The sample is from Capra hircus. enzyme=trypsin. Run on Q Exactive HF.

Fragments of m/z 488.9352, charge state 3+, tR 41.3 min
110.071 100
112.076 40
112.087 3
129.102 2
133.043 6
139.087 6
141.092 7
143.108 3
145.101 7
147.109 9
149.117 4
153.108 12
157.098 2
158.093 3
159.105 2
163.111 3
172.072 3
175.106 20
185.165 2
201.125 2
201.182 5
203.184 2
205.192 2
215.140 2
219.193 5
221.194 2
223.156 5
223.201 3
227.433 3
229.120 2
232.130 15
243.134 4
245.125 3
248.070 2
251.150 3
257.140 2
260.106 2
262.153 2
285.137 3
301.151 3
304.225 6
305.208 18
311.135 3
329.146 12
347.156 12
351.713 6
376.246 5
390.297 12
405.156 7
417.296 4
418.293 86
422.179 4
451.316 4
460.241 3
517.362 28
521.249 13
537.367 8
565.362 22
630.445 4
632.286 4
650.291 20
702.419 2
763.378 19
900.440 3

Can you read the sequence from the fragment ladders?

For the precursor at m/z 488.9352 in charge state 3+, the neutral mass is 1463.784 Da.

y series, read from the C-terminus, starting from water plus a proton (19.018):
y2 262.153: +243.135 = perhaps R + S (order unknown)
y3 422.179: +160.026 = C(+57.02)
y4 521.249: +99.070 = V
y5 650.291: +129.042 = E
y6 763.378: +113.087 = L/I
y7 900.440: +137.062 = H
End of the y ladder to MH+: 564.35 = perhaps F + L/I, after taking off the terminal +304.21 (order unknown)

b series, N-terminal residue first, counted from a proton (1.007):
b1 418.293: +417.286 = L/I with the terminal +304.21
b2 565.362: +147.069 = F
b3 702.419: +137.057 = H

What the steps support is [iTRAQ8plex]-LFHLEVC[Carbamidomethyl]{243.135}; they leave the rest open. Mass does not tell L from I, so L stands for either.

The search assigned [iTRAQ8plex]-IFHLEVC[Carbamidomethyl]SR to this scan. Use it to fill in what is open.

- SR: calculated 243.133, observed 243.135
Peptide mass: 1463.786 Da (calculated).

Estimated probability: 99%
Assigned peaks: 110.07 = immonium H; 112.09 = immonium R-NH3; 133.04 = immonium C(cam); 158.09 = y1-NH3; 215.14 = internal LE-CO; 223.16 = internal HL-CO; 243.13 = internal LE; 245.13 = y2-NH3; 248.07 = internal C[Carbamidomethyl]S; 251.15 = internal HL; 260.11 = internal VC[Carbamidomethyl]; 262.15 = y2; 351.71 = b3^2; 390.30 = a1; 405.16 = y3-NH3; 418.29 = b1; 422.18 = y3; 521.25 = y4; 537.37 = a2; 565.36 = b2; 632.29 = y5-H2O; 650.29 = y5; 702.42 = b3; 763.38 = y6; 900.44 = y7